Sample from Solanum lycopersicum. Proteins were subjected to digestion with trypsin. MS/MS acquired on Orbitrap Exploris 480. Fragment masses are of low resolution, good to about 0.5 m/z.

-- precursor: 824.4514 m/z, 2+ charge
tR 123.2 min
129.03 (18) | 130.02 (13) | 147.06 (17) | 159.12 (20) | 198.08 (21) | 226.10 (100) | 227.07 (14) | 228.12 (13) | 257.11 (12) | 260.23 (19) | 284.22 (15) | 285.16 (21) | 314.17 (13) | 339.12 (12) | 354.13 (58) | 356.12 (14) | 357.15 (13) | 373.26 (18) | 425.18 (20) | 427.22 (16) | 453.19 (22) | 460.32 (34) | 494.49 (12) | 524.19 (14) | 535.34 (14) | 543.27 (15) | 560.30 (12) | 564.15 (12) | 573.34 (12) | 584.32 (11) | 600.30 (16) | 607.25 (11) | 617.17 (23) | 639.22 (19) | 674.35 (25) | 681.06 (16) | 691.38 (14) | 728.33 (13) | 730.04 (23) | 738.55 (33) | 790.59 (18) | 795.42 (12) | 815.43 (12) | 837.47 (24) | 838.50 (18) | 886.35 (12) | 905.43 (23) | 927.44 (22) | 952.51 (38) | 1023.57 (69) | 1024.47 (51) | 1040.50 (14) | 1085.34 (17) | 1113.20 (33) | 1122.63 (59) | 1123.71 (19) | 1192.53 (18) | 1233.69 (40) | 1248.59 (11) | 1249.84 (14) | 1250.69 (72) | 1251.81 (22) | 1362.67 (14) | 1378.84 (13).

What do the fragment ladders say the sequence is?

Precursor record: m/z 824.4514 | charge 2+ | neutral mass 1646.888 Da.

y ladder from the C-terminus, baseline water + proton = 19.018:
y1 147.06: +128.04 = K/Q
y2 260.23: +113.17 = L/I
y3 373.26: +113.03 = L/I
y4 460.32: +87.06 = S
y5 573.34: +113.02 = L/I
y6 674.35: +101.01 = T
y7 837.47: +163.12 = Y
y8 952.51: +115.04 = D
y9 1023.57: +71.06 = A
y10 1122.63: +99.06 = V
y11 1250.69: +128.06 = K/Q
y12 1378.84: +128.15 = K/Q
Delta mass, final y ion to intact peptide (MH+): 269.06 = perhaps L/I + R (order unknown)

Sequence with mass gaps: <gap 269.06>(K/Q)(K/Q)VADYTLSLL(K/Q). Each L may be isoleucine.

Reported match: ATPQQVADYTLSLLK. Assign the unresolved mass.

- ATP: calculated 269.138, observed 269.06
Total: 1646.888 Da calculated, 1646.888 Da from the precursor.

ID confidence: 99%
What each peak is: 129.03 [y1-H2O], 147.06 [y1], 260.23 [y2], 373.26 [y3], 460.32 [y4], 573.34 [y5], 607.25 [b6-H2O], 674.35 [y6], 738.55 [y13²⁺], 815.43 [precursor-H2O²⁺], 837.47 [y7], 952.51 [y8], 1023.57 [y9], 1024.47 [y9 M+1], 1122.63 [y10], 1123.71 [y10 M+1], 1233.69 [y11-NH3], 1250.69 [y11], 1251.81 [y11 M+1], 1378.84 [y12]